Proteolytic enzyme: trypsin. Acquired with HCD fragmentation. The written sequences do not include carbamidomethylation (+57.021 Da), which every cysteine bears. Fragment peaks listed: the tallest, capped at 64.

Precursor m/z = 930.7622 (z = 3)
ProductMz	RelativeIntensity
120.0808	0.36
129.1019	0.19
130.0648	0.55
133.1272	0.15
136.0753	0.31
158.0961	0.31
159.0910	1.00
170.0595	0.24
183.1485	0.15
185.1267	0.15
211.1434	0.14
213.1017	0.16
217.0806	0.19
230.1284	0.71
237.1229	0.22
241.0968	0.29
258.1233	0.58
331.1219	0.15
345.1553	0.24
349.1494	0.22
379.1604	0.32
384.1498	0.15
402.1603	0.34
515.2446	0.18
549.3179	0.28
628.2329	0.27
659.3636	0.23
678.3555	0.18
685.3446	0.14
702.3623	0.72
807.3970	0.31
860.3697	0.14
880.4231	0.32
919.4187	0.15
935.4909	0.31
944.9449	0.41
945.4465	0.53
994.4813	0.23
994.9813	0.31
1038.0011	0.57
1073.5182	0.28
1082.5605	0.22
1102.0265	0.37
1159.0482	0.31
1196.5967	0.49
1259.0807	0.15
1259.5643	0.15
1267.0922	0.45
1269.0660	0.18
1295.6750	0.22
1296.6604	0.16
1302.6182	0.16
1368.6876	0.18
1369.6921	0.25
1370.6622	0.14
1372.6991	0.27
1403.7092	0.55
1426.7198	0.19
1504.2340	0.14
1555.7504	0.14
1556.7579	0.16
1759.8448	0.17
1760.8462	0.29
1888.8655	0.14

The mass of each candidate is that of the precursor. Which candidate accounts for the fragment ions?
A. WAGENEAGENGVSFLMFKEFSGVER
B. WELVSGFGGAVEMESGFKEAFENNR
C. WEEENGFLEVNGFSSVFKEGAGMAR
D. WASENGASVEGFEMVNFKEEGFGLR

D, sequence WASENGASVEGFEMVNFKEEGFGLR. Matched b and y fragment ions: 3 for A, 1 for B, 1 for C and 22 for D.

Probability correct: 0.99
Peak identities:
imm. F 120.0808
imm. W 159.0910
int. SE 217.0806
a(2) 230.1284
b(2) 258.1233
int. SEN 331.1219
b(3) 345.1553
int. ASEN 402.1603
y(5) 549.3179
b(6)-NH3 628.2329
y(6) 678.3555
y(7) 807.3970
y(15)^2 880.4231
y(8) 935.4909
y(16)^2 944.9449
y(16)^2 M+1 945.4465
y(17)^2 994.4813
y(17)^2 M+1 994.9813
y(18)^2 1038.0011
y(19)^2 1073.5182
y(9) 1082.5605
y(20)^2 1102.0265
y(21)^2 1159.0482
y(10) 1196.5967
y(23)^2 1267.0922
y(11) 1295.6750
y(24)^2 1302.6182
y(12) 1426.7198
y(13) 1555.7504
y(13) M+1 1556.7579
y(15) 1759.8448
y(15) M+1 1760.8462
y(16) 1888.8655